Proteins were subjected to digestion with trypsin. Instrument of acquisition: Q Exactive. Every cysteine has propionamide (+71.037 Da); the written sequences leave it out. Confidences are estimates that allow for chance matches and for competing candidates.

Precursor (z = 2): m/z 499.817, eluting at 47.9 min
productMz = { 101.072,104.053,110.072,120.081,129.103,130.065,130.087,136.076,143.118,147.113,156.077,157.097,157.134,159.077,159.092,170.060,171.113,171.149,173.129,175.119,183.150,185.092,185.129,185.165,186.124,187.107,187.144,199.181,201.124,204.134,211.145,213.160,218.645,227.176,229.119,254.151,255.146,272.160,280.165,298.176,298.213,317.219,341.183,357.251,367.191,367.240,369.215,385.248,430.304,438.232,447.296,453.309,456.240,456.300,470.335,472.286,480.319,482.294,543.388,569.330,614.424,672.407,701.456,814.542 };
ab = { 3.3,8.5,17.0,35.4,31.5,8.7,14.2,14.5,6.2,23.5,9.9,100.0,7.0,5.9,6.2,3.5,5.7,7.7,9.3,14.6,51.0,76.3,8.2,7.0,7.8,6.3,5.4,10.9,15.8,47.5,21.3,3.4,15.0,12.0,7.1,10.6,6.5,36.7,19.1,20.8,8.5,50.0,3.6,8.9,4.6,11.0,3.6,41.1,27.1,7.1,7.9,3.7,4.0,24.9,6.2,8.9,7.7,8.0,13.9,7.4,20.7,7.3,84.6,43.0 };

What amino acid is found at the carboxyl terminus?
Lysine, written K.

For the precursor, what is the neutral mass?
The calculation (m/z − 1.00728) × 2 returns 997.619 Da.

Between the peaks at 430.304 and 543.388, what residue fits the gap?
The match is leucine or isoleucine (L/I): gap 113.084, residue mass 113.084.

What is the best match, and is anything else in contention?
SPLSAILLGK - 99%

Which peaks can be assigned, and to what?
129.103: y1-H2O, 130.087: y1-NH3, 143.118: int. LG-CO, 147.113: y1, 157.097: a2, 157.134: int. AI-CO, 159.077: int. SA, 171.113: int. LG, 173.129: int. LS-CO, 183.150: int. PL-CO, 185.092: b2, 185.129: int. AI, 186.124: y2-H2O, 187.107: y2-NH3, 199.181: int. IL-CO, 201.124: int. LS, 204.134: y2, 211.145: int. PL, 227.176: int. IL, 254.151: int. LSA-H2O, 272.160: int. LSA, 280.165: b3-H2O, 298.176: b3, 298.213: int. AIL, 317.219: y3, 369.215: int. PLSA, 385.248: int. LSAI, 430.304: y4, 438.232: b5-H2O, 447.296: y9-H2O 2+, 456.300: y9 2+, 482.294: int. PLSAI, 543.388: y5, 569.330: b6, 614.424: y6, 701.456: y7, 814.542: y8